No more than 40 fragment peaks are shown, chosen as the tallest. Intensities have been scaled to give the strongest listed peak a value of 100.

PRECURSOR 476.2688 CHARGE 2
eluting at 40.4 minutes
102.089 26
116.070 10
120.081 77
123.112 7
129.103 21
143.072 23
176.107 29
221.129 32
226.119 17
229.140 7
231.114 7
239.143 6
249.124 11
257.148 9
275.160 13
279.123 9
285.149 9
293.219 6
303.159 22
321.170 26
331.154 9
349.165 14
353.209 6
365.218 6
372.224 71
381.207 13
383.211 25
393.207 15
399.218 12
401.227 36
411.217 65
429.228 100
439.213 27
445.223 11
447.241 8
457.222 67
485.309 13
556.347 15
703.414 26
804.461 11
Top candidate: FTFALPQK
Estimated confidence: near certain, 99%
Theoretical neutral mass: 950.5226 Da
Mass error: +0.5 ppm
Share of listed intensity explained: 31%
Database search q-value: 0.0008
Peaks accounted for:
102.089 26 n/a
116.070 10 n/a
120.081 77 F immonium
123.112 7 n/a
129.103 21 y1-H2O
143.072 23 n/a
176.107 29 n/a
221.129 32 a2
226.119 17 n/a
229.140 7 n/a
231.114 7 b2-H2O
239.143 6 n/a
249.124 11 b2
257.148 9 n/a
275.160 13 n/a
279.123 9 n/a
285.149 9 n/a
293.219 6 n/a
303.159 22 n/a
321.170 26 n/a
331.154 9 n/a
349.165 14 n/a
353.209 6 n/a
365.218 6 n/a
372.224 71 y3
381.207 13 n/a
383.211 25 n/a
393.207 15 n/a
399.218 12 n/a
401.227 36 n/a
411.217 65 n/a
429.228 100 n/a
439.213 27 n/a
445.223 11 n/a
447.241 8 n/a
457.222 67 n/a
485.309 13 y4
556.347 15 y5
703.414 26 y6
804.461 11 y7

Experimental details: Proteins were subjected to digestion with trypsin.